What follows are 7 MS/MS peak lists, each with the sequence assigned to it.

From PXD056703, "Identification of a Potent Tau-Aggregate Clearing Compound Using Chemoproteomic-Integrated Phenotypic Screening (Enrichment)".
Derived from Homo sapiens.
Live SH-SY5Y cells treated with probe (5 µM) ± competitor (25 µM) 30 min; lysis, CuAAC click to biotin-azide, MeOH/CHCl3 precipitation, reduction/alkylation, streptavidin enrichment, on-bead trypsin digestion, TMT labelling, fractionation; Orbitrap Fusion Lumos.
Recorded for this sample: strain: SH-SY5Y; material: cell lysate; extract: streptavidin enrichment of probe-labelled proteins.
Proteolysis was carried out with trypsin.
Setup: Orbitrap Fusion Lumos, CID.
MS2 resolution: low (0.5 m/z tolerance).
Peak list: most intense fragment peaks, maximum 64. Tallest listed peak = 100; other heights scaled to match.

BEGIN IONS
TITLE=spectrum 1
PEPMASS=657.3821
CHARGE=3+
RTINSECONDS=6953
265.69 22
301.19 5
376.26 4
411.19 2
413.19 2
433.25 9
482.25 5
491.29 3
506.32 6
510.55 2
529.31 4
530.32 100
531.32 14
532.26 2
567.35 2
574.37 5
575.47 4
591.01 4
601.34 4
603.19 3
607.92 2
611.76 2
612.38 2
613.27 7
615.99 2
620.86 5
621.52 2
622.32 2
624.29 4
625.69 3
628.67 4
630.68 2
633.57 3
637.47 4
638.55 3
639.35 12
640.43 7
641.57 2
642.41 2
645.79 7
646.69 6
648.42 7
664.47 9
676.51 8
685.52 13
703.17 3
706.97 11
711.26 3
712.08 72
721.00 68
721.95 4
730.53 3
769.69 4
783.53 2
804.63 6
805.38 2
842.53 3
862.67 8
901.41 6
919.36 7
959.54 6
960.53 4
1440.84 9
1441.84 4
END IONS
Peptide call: LFLFHTSLPIAEAPGK(+229.16), probability 90%
Mods: a TMT 6/10/11-plex tag on K16 | Error: +0.3 ppm | Intensity explained: 65% | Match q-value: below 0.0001 | Taxon: Homo sapiens
Assigned peaks:
- y1+, 376.26
- y2+, 433.25
- y3+, 530.32
- y3++, 265.69
- y4+, 601.34
- y5+, 730.53
- y8++, 506.32
- b8+, 959.54
- b11++, 620.86
- b12++, 685.52
- b13+, 1440.84
- b13++, 721.00
- b14++, 769.69
- y6-H2O+, 783.53
- b12-H2O++, 676.51
- b13-H2O++, 712.08
- y3+ M+1, 531.32
- b8+ M+1, 960.53
- b13+ M+1, 1441.84

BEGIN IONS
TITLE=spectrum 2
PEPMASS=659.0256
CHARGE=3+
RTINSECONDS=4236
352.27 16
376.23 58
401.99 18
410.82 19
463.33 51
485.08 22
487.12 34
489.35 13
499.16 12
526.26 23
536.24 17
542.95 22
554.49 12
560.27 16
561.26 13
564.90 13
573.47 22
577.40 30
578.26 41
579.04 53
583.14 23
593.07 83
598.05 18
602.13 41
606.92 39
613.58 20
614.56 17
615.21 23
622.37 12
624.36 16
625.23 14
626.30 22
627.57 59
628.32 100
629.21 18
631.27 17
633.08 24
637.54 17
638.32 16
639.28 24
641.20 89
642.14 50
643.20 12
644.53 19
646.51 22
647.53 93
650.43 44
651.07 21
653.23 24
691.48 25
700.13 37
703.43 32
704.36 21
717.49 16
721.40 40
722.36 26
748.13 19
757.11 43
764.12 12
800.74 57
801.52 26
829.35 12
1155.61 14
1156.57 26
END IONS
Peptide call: AVAFHPAGGLYAVGSNSK(+229.16), probability 90%
Mods: a TMT 6/10/11-plex tag on K18 | Error: +1.2 ppm | Intensity explained: 35% | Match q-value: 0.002 | Taxon: Homo sapiens
Assigned peaks:
- y1+, 376.23
- y2+, 463.33
- y3+, 577.40
- y5+, 721.40
- y6++, 410.82
- y11++, 641.20
- b5+, 526.26
- b11++, 542.95
- b12+, 1155.61
- b12++, 578.26
- b13++, 628.32
- b15++, 700.13
- b16++, 757.11
- b17++, 800.74
- b16-H2O++, 748.13
- prec-H2O+++, 653.23

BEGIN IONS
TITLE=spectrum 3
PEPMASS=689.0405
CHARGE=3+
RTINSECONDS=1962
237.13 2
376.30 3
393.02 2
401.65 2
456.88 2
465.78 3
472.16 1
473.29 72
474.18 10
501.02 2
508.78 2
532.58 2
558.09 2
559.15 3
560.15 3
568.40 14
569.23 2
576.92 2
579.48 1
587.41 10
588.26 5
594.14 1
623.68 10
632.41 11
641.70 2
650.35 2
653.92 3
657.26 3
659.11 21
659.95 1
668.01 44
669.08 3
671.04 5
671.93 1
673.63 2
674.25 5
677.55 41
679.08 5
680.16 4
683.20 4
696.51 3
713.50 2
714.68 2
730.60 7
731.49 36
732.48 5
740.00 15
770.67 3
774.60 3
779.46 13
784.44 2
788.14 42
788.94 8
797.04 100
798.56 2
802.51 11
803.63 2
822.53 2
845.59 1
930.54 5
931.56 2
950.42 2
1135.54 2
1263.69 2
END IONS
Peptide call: K(+229.16)TESFQNAQAGSNPK(+229.16), probability 90% / (+229.16)-KTESFQNAQAGSNPK(+229.16), probability 10%
Mods: a TMT 6/10/11-plex tag on K1 and a TMT 6/10/11-plex tag on K15 | Error: -0.4 ppm | Intensity explained: 71% | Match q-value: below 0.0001 | Taxon: Homo sapiens
Assigned peaks for the first candidate:
- y1+, 376.30
- y2+, 473.29
- y3+, 587.41
- y4+, 674.25
- y5+, 731.49
- y6+, 802.51
- y7+, 930.54
- y7++, 465.78
- b8++, 568.40
- b9+, 1263.69
- b9++, 632.41
- b10++, 668.01
- b13++, 797.04
- b9-H2O++, 623.68
- b10-H2O++, 659.11
- b13-H2O++, 788.14
- prec-H2O+++, 683.20
- y2+ M+1, 474.18
- y5+ M+1, 732.48
- y6+ M+1, 803.63
- y7+ M+1, 931.56

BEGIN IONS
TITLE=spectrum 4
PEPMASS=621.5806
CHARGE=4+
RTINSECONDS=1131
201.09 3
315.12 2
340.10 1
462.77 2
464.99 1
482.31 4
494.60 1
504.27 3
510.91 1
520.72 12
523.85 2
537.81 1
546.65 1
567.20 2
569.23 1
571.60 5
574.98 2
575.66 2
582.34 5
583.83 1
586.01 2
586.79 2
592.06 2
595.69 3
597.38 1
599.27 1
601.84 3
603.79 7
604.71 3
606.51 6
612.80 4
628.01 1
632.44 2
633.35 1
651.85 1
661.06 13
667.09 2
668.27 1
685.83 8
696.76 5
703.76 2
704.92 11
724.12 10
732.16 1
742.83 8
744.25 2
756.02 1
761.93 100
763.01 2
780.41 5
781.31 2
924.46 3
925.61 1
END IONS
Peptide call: AEGGGGGGRPGAPAAGDGK(+229.16)TEQK(+229.16), probability 99%
Mods: a TMT 6/10/11-plex tag on K19 and a TMT 6/10/11-plex tag on K23 | Error: +0.1 ppm | Intensity explained: 65% | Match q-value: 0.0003 | Taxon: Homo sapiens
Assigned peaks:
- y2+, 504.27
- y11++, 780.41
- y11+++, 520.72
- y17+++, 685.83
- y18+++, 704.92
- y19+++, 724.12
- y20+++, 742.83
- y21+++, 761.93
- b2+, 201.09
- b12+, 924.46
- b12++, 462.77
- b15++, 582.34
- b16-H2O++, 601.84
- b12+ M+1, 925.61

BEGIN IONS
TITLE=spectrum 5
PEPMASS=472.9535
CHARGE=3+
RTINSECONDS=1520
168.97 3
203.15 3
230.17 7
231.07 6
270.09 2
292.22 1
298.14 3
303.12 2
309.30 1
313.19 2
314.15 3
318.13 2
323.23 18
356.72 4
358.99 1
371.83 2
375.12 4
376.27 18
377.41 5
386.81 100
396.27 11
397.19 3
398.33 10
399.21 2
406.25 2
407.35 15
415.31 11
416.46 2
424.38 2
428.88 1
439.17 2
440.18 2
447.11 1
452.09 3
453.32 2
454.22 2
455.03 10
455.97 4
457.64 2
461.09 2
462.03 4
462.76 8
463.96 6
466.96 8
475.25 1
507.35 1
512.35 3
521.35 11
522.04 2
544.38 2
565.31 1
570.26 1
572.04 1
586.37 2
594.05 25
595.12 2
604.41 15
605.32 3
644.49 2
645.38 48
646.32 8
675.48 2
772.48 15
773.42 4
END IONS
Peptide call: TEGK(+229.16)PAEVK(+229.16), probability 99%
Mods: a TMT 6/10/11-plex tag on K4 and a TMT 6/10/11-plex tag on K9 | Error: -0.2 ppm | Intensity explained: 69% | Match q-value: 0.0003 | Taxon: Homo sapiens
Assigned peaks:
- y1+, 376.27
- y3+, 604.41
- y4+, 675.48
- y5+, 772.48
- y5++, 386.81
- y7++, 594.05
- y7+++, 396.27
- b4+, 645.38
- b4++, 323.23
- b6++, 407.35
- b8++, 521.35
- y3-H2O+, 586.37
- b6-H2O++, 398.33
- a2+, 203.15
- y1+ M+1, 377.41
- y3+ M+1, 605.32
- b4+ M+1, 646.32
- y5+ M+1, 773.42

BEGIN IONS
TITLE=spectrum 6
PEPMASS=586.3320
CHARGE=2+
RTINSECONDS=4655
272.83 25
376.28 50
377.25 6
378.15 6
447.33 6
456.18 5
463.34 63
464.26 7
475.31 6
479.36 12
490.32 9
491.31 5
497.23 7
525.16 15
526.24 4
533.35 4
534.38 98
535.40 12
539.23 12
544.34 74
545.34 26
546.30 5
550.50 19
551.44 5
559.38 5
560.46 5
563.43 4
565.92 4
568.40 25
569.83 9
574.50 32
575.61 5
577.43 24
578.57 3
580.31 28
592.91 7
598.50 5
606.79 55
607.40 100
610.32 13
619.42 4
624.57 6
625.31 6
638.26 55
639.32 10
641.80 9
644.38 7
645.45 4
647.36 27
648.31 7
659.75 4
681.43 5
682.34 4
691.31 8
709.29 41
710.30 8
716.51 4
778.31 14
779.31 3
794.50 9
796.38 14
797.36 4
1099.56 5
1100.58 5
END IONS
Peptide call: VDYFIASK(+229.16), probability 99%
Mods: a TMT 6/10/11-plex tag on K8 | Error: +0.6 ppm | Intensity explained: 48% | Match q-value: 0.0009 | Taxon: Homo sapiens
Assigned peaks:
- y1+, 376.28
- y2+, 463.34
- y3+, 534.38
- y4+, 647.36
- y5+, 794.50
- y6++, 479.36
- b3+, 378.15
- b4+, 525.16
- b5+, 638.26
- b6+, 709.29
- b7+, 796.38
- b6-H2O+, 691.31
- b7-H2O+, 778.31
- a4+, 497.23
- a5+, 610.32
- prec-H2O++, 577.43
- y1+ M+1, 377.25
- y2+ M+1, 464.26
- b4+ M+1, 526.24
- y3+ M+1, 535.40
- b5+ M+1, 639.32
- y4+ M+1, 648.31
- b6+ M+1, 710.30
- b7-H2O+ M+1, 779.31
- b7+ M+1, 797.36

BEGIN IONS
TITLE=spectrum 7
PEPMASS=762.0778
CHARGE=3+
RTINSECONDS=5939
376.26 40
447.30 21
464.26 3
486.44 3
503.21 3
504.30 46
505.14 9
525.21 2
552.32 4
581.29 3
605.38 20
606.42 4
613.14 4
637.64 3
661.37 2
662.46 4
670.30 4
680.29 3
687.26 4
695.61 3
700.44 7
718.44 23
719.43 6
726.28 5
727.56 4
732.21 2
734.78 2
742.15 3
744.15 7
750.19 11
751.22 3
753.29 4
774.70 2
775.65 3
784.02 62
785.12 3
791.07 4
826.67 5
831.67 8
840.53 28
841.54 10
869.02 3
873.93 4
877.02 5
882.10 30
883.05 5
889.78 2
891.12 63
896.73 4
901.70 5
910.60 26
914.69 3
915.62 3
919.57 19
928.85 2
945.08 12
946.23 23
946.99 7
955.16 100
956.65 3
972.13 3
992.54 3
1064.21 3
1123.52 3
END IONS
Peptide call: HSVEVQVNVMSENILTGAK(+229.16), probability 99%
Mods: a TMT 6/10/11-plex tag on K19 | Error: +0.9 ppm | Intensity explained: 76% | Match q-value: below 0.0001 | Taxon: Homo sapiens
Assigned peaks:
- y1+, 376.26
- y2+, 447.30
- y3+, 504.30
- y4+, 605.38
- y5+, 718.44
- y9++, 581.29
- b5+, 552.32
- b6+, 680.29
- b9+, 992.54
- b10+, 1123.52
- b12++, 670.30
- b14++, 784.02
- b15++, 840.53
- b16++, 891.12
- b17++, 919.57
- b18++, 955.16
- y5-H2O+, 700.44
- b16-H2O++, 882.10
- b17-H2O++, 910.60
- b18-H2O++, 946.23
- y3+ M+1, 505.14
- y4+ M+1, 606.42
- y5+ M+1, 719.43